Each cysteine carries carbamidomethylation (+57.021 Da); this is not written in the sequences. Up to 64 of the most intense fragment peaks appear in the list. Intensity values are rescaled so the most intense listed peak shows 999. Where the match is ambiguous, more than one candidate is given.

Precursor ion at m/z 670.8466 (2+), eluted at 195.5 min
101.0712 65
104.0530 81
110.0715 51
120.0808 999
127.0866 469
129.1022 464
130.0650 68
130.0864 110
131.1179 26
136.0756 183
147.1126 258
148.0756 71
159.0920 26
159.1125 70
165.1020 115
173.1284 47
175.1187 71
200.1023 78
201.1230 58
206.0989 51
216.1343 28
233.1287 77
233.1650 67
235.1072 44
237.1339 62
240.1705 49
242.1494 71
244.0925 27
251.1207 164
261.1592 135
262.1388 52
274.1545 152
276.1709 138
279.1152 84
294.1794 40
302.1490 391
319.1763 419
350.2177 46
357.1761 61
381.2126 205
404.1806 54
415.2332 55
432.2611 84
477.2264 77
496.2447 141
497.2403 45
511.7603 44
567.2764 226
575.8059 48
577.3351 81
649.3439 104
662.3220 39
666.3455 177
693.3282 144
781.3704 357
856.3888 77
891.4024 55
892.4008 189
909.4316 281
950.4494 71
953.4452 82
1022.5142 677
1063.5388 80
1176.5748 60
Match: [Carbamyl]-FKLQDVADSFK
Estimated probability: 0.99
Modifications: carbamylation on the N-terminus
Monoisotopic mass: 1339.6772 Da
Matched intensity: 63%
Measured neutral mass: 1339.679 Da
Residues the ladder does not order: none
Peak identities: y1 +K 147.11, y2 +F 294.18, y3 +S 381.21, y4 +D 496.24, y5 +A 567.28, y6 +V 666.35, y7 +D 781.37, y8 +Q 909.43, y9 +L 1022.51, y9²⁺ 511.76, y10²⁺ +K 575.81, b2 +[Carbamyl]-FK 319.18, b3 +L 432.26, y1-H2O 129.10, y1-NH3 130.09, y2-H2O 276.17, y8-NH3 892.40, b2-NH3 302.15, b3-NH3 415.23, b10-H2O 1176.57, internal-SF 235.11, internal-LQ 242.15, internal-QD 244.09, internal-LQD 357.18, imm Q 101.07, imm F 120.08

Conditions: The sample was sourced from Homo sapiens. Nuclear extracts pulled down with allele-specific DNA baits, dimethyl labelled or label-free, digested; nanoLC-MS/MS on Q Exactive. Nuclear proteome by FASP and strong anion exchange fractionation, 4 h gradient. Sample conditions: strain: LoVo. Enzyme: trypsin. Ion dissociation was performed by HCD.